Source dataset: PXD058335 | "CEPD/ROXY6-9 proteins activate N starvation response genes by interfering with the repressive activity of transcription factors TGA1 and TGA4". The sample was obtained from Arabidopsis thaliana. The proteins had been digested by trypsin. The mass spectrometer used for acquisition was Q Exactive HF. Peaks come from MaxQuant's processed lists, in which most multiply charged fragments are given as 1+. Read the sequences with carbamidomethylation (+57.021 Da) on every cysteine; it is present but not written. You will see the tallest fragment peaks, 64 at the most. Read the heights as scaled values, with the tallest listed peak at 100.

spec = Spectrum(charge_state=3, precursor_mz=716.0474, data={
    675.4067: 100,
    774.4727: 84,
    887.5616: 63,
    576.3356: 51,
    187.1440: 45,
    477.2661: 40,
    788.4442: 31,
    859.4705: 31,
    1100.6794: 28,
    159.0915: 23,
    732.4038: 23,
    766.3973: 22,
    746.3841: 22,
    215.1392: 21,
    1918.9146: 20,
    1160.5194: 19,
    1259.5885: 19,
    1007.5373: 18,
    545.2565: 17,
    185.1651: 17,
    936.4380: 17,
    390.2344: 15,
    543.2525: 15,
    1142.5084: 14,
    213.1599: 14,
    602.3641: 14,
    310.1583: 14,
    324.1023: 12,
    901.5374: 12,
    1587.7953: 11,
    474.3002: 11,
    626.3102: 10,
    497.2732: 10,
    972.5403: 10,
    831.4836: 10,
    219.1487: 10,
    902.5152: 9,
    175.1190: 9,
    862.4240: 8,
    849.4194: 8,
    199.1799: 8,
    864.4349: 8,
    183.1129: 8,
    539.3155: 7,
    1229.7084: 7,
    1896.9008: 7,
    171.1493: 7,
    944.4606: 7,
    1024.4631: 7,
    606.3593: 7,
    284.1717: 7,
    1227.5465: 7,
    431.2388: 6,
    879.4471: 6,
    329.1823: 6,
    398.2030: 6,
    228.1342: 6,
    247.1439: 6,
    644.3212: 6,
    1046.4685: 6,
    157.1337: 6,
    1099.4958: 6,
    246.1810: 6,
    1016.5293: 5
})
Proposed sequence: TINSVESWEGGVLVVVSGSVK
Assignment confidence: good, 90%
Molecular formula: C95H156N24O32; Calculated monoisotopic mass: 2145.1317 Da; Intensity explained: 55%; Bond coverage: 13 of 20; Neutral mass: 2145.120 Da; Order taken from the database: T1-I2, S4-E6, S7-W8, G18-S19, V20-K21
Peaks accounted for: 159.09 -> imm(W), 185.17 -> int. VL-CO, 187.14 -> a2, 213.16 -> int. VL, 215.14 -> b2, 228.13 -> int. IN, 246.18 -> y2, 329.18 -> b3, 390.23 -> y4, 398.20 -> b4-H2O, 477.27 -> y5, 497.27 -> b5-H2O, 576.34 -> y6, 606.36 -> y13-H2O++, 626.31 -> b6-H2O, 644.32 -> b6, 675.41 -> y7, 774.47 -> y8, 887.56 -> y9, 1046.47 -> b9, 1142.51 -> b11-H2O, 1160.52 -> b11, 1229.71 -> y13, 1259.59 -> b12